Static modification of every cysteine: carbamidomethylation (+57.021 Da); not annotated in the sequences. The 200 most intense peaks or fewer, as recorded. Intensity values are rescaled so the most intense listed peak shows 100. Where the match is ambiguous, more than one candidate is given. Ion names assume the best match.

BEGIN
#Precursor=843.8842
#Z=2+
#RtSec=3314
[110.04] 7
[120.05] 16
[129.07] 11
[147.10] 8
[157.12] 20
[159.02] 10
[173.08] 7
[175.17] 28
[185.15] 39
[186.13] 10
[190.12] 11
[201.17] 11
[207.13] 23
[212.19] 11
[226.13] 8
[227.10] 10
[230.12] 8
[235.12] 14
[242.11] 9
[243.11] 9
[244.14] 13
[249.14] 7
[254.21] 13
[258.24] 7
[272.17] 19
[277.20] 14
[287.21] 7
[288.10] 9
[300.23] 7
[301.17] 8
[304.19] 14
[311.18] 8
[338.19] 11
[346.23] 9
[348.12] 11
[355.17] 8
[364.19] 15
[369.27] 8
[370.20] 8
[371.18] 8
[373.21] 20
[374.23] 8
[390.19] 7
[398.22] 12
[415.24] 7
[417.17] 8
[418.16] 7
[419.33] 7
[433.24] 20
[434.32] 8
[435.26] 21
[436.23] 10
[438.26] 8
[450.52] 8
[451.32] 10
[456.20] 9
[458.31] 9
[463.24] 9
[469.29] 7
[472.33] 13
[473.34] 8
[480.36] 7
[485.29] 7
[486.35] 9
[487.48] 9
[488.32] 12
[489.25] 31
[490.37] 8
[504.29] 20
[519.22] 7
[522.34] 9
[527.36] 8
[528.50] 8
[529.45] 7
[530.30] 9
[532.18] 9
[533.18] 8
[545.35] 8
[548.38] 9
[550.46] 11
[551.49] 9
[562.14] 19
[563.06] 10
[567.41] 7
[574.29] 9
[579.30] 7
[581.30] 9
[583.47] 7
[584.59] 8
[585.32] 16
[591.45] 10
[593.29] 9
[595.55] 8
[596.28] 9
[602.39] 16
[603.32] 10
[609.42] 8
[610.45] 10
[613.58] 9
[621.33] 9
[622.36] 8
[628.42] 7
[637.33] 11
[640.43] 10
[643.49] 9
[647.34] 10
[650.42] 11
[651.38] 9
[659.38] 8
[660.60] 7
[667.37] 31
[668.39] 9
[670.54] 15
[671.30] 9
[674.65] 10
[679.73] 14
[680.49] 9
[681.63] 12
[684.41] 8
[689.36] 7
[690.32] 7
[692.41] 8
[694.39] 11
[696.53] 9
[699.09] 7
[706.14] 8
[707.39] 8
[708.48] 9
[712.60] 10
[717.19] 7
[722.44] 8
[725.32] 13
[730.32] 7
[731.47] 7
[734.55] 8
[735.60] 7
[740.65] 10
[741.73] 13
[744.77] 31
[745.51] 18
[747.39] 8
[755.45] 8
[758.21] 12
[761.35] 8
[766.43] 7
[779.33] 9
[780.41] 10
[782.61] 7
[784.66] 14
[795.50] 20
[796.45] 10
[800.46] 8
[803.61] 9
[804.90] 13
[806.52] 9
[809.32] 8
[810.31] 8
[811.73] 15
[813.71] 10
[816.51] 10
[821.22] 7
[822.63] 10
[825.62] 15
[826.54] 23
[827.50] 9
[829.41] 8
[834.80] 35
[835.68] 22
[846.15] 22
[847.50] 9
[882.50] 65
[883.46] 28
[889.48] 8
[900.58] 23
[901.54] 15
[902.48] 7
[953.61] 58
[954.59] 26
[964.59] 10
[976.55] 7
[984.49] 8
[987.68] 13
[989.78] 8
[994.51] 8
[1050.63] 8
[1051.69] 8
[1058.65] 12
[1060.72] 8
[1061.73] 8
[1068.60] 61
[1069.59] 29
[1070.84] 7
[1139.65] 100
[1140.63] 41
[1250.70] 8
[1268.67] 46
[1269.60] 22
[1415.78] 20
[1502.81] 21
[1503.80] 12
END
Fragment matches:
175.17 y1
304.19 y2
433.24 y3
504.29 y4
667.37 y5
795.50 y6
882.50 y7
953.61 y8
1068.60 y9
1139.65 y10
1268.67 y11
1415.78 y12
1502.81 y13
185.15 b2
272.17 b3
548.38 b5
734.55 b7
287.21 y2-NH3
415.24 y3-H2O
1250.70 y11-H2O
254.21 b3-H2O
530.30 b5-H2O
244.14 a3
591.45 a6
157.12 a2 or y1-H2O
834.80 parent-H2O^2
120.05 Imm-F
668.39 y5 iso1
796.45 y6 iso1
883.46 y7 iso1
954.59 y8 iso1
1069.59 y9 iso1
1140.63 y10 iso1
1269.60 y11 iso1
1503.80 y13 iso1
Possible peptides: {"IASFEADASQYAEER": "99%"}
Precursor error: +0.3 ppm
Matched intensity: 35%
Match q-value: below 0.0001
From protein: G protein gamma domain-containing protein (TGME49_252880, S8FDT0)
Observed mass: 1685.754 Da
Order not shown by the fragments: I1-A2

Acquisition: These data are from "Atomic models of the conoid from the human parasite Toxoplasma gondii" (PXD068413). Organism of origin: Toxoplasma gondii. Digested with trypsin. Mass spectrometer: Orbitrap Eclipse. Fragments were measured at unit resolution, so match them within 0.5 m/z.